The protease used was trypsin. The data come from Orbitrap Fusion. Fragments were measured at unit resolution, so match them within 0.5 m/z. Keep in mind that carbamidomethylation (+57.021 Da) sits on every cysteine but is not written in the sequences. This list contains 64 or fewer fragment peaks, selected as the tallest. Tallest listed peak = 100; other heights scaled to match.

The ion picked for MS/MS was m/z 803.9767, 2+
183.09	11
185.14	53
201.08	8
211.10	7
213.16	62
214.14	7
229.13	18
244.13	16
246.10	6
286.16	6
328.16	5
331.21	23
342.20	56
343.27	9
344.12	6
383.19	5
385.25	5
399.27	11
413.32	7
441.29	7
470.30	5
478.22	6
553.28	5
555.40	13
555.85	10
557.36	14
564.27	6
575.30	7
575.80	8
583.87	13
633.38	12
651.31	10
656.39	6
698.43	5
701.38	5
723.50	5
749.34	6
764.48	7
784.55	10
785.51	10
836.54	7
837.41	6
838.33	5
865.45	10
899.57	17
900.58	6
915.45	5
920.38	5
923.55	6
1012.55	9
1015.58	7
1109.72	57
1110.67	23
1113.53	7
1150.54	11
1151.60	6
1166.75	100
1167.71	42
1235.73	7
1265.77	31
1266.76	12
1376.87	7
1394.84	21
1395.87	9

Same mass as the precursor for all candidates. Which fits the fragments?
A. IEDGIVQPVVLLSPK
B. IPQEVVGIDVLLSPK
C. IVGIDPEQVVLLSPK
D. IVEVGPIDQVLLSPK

Final answer: D, IVEVGPIDQVLLSPK. Matched b and y ions: 4 for A, 8 for B, 10 for C and 17 for D.

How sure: 99%
Peak identities: 185.14 (a2), 213.16 (b2), 244.13 (y2), 331.21 (y3), 342.20 (b3), 413.32 (a4), 441.29 (b4), 470.30 (a5), 555.40 (y10²⁺), 557.36 (y5), 583.87 (y11²⁺), 633.38 (y12²⁺), 656.39 (y6), 784.55 (y7), 899.57 (y8), 900.58 (y8 iso1), 923.55 (a9), 1012.55 (y9), 1109.72 (y10), 1110.67 (y10 iso1), 1166.75 (y11), 1167.71 (y11 iso1), 1265.77 (y12), 1266.76 (y12 iso1), 1376.87 (y13-H2O), 1394.84 (y13), 1395.87 (y13 iso1)